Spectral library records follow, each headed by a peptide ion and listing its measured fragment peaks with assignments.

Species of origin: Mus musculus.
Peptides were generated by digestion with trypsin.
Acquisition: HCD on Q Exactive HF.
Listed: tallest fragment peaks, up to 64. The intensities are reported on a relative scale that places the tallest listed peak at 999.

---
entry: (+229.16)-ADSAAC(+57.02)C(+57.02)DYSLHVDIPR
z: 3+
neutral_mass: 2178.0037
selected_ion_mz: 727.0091
x: [133.043,136.076,139.050,140.082,158.092,164.118,175.119,178.064,185.056,209.140,212.139,213.465,230.060,230.170,232.075,234.124,237.135,248.181,251.103,251.150,255.145,272.172,273.213,276.065,301.207,301.430,321.068,323.909,334.151,338.182,345.086,352.161,368.229,368.709,385.256,416.234,416.269,436.096,437.250,465.245,475.271,500.283,503.266,517.338,544.329,545.333,546.309,552.277,556.292,561.759,574.303,599.351,617.345,645.341,714.362,736.410,777.377,805.371,849.494,936.527,1080.429,1099.590,1312.514,1331.523]
rel_int: [566,642,65,72,78,47,492,104,60,211,68,138,67,313,45,46,158,79,99,147,477,540,49,163,143,51,46,63,115,159,116,253,47,97,987,455,82,130,100,196,54,310,357,83,98,186,251,112,62,111,999,363,170,805,129,341,136,209,111,151,329,83,53,52]
ann: ["imm. C(cam)","imm. Y",null,null,"y_1-NH3",null,"y_1",null,null,"int. HV-CO",null,null,null,"intact tag","int. AC(+57.02)",null,"int. HV",null,"int. YS","int. LH","y_2-NH3","y_2","a_1","int. C(+57.02)D","b_1",null,"int. C(+57.02)C(+57.02)",null,null,"int. SLH",null,"int. HVD","y_3-NH3","y_6²⁺","y_3","b_2",null,"int. C(+57.02)C(+57.02)D","int. SLHV","int. LHVD","a_3","y_4","b_3",null,null,null,"a_4",null,"b_4-H2O",null,"b_4","y_5","a_5","b_5",null,"y_6","a_6","b_6","y_7","y_8","b_8","y_9","b_10-H2O",null]
Confidence: 0.99

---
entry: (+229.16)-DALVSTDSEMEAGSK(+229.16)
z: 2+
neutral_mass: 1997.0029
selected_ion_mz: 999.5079
x: [123.594,167.762,169.827,172.167,175.233,176.531,205.144,214.690,219.957,225.394,230.170,248.181,265.729,284.918,301.421,301.432,345.197,376.277,388.240,409.529,416.234,420.535,436.019,500.249,501.324,520.331,529.318,591.368,628.386,659.672,715.421,729.739,817.322,851.450,852.904,931.495,987.742,1057.309,1094.657,1137.395,1455.202,1478.677]
rel_int: [85,97,76,90,81,84,109,75,70,94,999,371,82,90,830,690,453,114,102,93,809,86,83,83,124,333,755,116,151,115,93,543,83,118,94,114,95,107,96,83,95,110]
ann: [null,null,null,null,null,null,null,null,null,null,"intact tag",null,null,null,null,null,"b_1","y_1","a_2",null,"b_2",null,null,null,"a_3","y_3","b_3","y_4","b_4",null,"b_5",null,null,"y_6",null,"b_7",null,null,null,null,null,"b_12"]
Confidence: 0.99